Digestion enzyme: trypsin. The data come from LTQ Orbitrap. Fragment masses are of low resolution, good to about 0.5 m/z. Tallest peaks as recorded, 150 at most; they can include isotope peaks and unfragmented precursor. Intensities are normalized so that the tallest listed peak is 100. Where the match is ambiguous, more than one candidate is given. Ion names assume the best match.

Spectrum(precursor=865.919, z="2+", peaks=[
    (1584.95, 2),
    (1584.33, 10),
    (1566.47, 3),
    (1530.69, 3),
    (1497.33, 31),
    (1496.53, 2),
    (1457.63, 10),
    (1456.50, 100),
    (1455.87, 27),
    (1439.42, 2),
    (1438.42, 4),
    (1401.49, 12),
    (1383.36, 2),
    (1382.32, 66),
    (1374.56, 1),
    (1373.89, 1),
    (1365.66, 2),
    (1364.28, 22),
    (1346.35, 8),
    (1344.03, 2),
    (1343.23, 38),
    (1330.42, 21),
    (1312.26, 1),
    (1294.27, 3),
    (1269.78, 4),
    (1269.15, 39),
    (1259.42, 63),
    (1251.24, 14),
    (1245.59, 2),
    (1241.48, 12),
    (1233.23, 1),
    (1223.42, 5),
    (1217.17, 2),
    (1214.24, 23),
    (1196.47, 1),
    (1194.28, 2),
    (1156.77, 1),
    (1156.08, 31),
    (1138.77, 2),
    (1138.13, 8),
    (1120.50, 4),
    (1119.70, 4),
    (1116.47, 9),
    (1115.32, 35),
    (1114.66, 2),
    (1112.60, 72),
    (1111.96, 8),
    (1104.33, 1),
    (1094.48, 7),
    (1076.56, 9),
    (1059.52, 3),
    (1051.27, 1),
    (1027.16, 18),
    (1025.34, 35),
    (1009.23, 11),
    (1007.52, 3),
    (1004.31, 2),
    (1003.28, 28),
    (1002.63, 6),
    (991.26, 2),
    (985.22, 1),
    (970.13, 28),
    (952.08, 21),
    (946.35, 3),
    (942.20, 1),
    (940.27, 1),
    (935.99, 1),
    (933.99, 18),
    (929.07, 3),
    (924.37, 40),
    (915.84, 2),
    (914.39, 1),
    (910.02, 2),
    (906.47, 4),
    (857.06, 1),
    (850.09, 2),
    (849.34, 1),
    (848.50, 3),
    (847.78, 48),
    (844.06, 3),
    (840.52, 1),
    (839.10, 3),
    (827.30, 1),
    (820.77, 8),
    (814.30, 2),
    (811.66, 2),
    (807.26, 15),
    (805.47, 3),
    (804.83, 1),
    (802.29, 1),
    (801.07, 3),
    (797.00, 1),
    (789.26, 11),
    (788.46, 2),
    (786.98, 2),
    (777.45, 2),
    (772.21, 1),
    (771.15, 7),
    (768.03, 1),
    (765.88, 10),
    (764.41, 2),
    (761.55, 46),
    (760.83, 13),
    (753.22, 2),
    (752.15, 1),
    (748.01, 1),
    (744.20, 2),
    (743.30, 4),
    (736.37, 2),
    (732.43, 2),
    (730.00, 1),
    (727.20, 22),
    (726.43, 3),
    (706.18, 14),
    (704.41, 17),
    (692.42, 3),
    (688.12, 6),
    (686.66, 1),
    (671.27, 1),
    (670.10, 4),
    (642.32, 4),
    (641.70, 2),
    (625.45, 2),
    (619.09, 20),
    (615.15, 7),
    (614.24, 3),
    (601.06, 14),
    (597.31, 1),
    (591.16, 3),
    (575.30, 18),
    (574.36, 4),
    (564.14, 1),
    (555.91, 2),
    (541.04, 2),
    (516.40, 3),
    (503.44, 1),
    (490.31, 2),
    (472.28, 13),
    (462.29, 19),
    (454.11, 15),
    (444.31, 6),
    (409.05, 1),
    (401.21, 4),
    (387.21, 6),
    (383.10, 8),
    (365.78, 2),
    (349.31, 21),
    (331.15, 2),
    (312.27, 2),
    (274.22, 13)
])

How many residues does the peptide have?
Length: 16 residues.

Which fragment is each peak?
383.10 → b4-18
454.11 → b5-18
462.29 → y4 or y8^2
472.28 → b5
575.30 → y5
591.16 → a6
601.06 → b6-18
619.09 → b6
688.12 → b7-18
704.41 → y6
706.18 → b7
743.30 → y7-18
761.55 → y7
765.88 → y14^2
789.26 → b8-18
807.26 → b8
924.37 → y8
970.13 → b9
1009.23 → b10-18
1025.34 → y9
1027.16 → b10
1094.48 → y10-18
1112.60 → y10
1156.08 → b11
1241.48 → y11-18 or a12
1251.24 → b12-18
1259.42 → y11
1269.15 → b12
1330.42 → y12
1382.32 → b13
1383.36 → b13+i
1401.49 → y13
1497.33 → b14
1530.69 → y14
1566.47 → b15-18
1584.33 → b15

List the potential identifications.
1. SLEAAFSTYGEILDSK: 0.99

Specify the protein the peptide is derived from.
Os03g0670700 protein (LOC_Os03g46770, Q10FE7), residues 23 to 38 (other genes whose proteins hold it: 2).

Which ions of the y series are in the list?
y5, y6, y7, y8, y9, y10, y11, y12, y13 and y14.

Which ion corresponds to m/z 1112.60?
Assignment for m/z 1112.60: y10, i.e. the last 10 residues (STYGEILDSK), charge 1+.

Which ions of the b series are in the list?
b5, b6, b7, b8, b9, b10, b11, b12, b13, b14 and b15.